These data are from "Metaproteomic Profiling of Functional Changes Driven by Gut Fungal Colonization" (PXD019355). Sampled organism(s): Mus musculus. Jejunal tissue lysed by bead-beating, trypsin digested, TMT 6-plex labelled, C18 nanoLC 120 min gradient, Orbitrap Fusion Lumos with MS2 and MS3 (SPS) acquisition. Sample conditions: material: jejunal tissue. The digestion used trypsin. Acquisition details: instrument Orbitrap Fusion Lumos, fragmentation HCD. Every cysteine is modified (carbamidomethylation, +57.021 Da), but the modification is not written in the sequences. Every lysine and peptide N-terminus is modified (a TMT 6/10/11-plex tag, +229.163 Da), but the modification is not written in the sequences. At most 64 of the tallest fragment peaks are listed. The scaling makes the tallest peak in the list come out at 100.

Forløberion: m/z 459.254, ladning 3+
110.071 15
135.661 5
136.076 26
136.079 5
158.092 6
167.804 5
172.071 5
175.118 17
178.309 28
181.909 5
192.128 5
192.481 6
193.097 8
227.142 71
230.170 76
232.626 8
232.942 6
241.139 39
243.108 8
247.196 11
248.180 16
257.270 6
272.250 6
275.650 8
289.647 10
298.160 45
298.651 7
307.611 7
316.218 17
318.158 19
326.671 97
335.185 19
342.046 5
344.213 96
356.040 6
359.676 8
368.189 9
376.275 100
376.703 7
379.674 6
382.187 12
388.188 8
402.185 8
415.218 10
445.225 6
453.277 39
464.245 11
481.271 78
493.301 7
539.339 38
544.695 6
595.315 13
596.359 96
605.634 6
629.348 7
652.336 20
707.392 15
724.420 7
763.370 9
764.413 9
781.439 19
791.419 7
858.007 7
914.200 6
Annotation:
- y1+, 376.28
- b4++, 326.67
- b1+, 344.21
- y3+, 596.36
- b2+, 481.27
- tag ion, 230.17
- b3++, 298.16
- a2+, 453.28
- b2++, 241.14
- y2+, 539.34
- Imm-Y, 136.08
- b4+, 652.34
- b4-NH3++, 318.16
- y5+, 781.44
- a1+, 316.22
- Imm-H, 110.07
- y4-NH3+, 707.39
- b3+, 595.32
- b5-NH3++, 382.19
- b2-NH3+, 464.25
- b3-NH3++, 289.65
- y5-NH3+, 764.41
- b5-NH3+, 763.37
- GQG internal, 243.11
- b2-NH3++, 232.63
- y4+, 724.42
- NG internal, 172.07
Best hit: NHNGQGYK [near certain]
Molecular formula: C54[13C]8H96N16[15N]2O17
Theoretical neutral mass: 1374.7410 Da
Observed mass: 1374.740 Da
Order not shown by the fragments: none